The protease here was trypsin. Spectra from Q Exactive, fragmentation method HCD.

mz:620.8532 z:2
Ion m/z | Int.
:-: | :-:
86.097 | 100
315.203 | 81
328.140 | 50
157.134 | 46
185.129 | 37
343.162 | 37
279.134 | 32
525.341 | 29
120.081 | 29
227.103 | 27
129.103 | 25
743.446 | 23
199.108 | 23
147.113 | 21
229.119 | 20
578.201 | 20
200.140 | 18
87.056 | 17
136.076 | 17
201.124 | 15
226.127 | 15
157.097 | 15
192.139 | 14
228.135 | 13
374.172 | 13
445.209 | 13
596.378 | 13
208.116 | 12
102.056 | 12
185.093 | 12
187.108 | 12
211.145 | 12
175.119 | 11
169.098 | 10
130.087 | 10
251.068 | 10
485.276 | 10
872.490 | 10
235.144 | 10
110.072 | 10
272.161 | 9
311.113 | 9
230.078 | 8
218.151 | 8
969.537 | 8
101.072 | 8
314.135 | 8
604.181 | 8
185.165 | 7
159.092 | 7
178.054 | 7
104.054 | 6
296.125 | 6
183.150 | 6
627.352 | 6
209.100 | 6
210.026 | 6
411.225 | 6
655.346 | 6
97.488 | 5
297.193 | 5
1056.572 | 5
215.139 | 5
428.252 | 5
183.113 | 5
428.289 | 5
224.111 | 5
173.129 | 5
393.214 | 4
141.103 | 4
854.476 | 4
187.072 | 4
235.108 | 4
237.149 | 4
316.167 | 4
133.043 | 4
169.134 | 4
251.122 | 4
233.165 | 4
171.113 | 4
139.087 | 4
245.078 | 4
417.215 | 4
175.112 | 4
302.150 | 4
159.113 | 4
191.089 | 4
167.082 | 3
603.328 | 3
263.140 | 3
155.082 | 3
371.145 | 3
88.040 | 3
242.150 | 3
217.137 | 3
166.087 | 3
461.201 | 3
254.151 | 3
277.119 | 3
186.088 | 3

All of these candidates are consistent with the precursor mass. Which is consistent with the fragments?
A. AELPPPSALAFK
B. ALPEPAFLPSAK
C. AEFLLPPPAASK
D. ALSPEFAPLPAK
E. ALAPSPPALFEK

The answer is D, ALSPEFAPLPAK. Matched ions (b and y): 2 for A, 5 for B, 1 for C, 13 for D and 3 for E.

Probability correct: 99%
Matched peaks:
- 86.097: immonium L/I
- 102.056: immonium E
- 120.081: immonium F
- 129.103: y1-H2O
- 130.087: y1-NH3
- 147.113: y1
- 157.134: a2
- 185.129: b2
- 200.140: y2-H2O
- 201.124: y2-NH3
- 218.151: y2
- 254.151: b3-H2O
- 272.161: b3
- 296.125: internal SPE-H2O
- 297.193: y3-H2O
- 314.135: internal SPE
- 315.203: y3
- 316.167: internal FAP
- 374.172: internal PEF
- 428.289: y4
- 445.209: internal PEFA
- 461.201: internal SPEF
- 485.276: y9 2+
- 525.341: y5
- 596.378: y6
- 655.346: internal PEFAPL
- 743.446: y7
- 854.476: y8-H2O
- 872.490: y8
- 969.537: y9
- 1056.572: y10